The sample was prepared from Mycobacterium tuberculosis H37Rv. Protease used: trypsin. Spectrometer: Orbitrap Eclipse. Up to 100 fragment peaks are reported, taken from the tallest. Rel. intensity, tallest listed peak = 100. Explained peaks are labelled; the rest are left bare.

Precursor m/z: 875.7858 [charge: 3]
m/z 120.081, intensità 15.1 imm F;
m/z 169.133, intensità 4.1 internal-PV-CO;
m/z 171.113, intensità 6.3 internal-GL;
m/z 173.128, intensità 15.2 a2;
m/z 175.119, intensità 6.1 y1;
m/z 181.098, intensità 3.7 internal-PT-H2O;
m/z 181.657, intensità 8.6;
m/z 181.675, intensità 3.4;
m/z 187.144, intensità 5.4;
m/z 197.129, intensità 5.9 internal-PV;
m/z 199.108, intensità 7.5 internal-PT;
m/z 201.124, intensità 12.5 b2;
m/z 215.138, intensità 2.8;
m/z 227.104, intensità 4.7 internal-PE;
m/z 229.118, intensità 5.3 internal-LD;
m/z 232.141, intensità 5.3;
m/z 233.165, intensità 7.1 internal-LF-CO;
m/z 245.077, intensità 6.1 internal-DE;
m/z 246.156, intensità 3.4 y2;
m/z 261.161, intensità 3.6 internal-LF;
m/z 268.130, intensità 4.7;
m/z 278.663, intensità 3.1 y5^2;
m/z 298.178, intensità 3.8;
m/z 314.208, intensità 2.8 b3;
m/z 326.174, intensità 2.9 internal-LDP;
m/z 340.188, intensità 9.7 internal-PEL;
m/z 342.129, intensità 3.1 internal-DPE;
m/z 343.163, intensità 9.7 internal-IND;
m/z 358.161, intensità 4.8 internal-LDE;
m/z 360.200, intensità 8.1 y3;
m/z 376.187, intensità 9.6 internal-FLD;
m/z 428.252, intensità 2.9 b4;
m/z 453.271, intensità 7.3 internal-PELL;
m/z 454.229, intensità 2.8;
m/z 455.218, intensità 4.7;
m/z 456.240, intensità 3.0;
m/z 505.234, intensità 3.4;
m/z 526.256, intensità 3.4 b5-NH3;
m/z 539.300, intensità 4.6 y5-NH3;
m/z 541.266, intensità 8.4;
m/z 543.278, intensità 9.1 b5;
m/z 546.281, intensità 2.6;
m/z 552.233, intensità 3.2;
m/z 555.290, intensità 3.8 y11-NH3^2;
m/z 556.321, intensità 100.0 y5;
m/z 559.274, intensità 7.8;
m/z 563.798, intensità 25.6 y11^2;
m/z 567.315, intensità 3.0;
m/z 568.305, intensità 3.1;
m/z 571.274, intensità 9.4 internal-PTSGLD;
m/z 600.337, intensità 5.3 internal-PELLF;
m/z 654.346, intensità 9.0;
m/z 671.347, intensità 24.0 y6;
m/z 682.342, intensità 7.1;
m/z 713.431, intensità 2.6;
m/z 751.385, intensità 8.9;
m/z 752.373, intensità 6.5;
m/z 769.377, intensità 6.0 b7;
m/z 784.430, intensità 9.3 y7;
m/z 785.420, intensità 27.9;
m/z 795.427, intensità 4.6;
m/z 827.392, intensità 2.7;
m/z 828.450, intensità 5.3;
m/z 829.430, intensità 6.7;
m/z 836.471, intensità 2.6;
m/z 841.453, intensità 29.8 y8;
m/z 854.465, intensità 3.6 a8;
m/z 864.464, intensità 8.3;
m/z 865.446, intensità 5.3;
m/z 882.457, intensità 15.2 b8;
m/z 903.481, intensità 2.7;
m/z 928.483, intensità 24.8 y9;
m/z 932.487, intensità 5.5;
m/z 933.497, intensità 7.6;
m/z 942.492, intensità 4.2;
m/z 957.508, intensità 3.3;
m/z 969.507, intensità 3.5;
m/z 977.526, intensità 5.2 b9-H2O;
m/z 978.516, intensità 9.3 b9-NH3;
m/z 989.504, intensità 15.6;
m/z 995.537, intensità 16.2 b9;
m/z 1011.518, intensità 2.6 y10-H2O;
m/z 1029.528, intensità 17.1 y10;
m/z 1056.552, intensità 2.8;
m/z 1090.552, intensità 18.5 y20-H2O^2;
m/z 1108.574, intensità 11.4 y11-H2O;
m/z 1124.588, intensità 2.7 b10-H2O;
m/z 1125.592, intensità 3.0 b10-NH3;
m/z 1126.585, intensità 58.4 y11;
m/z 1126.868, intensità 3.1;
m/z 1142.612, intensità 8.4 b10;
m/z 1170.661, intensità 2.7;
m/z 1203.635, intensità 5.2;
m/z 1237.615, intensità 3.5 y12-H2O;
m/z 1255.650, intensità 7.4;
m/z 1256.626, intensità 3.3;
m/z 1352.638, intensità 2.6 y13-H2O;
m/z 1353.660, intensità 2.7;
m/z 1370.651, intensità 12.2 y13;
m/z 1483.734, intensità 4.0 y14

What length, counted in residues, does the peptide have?
Number of residues: 24.

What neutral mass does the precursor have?
Computed: 2624.336 Da. Method: (m/z − 1.00728) × 3.

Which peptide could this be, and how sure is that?
SLINDPELLFLDEPTSGLDPVNAR, probability 99%
Probably co-isolated: TIADTGIPVTPVEQLTGFPEVLDGR [z=3] - b2 215.138, y2 232.141, b6 559.274, y7 785.420, y8 932.487, y9 989.504, y11 1203.635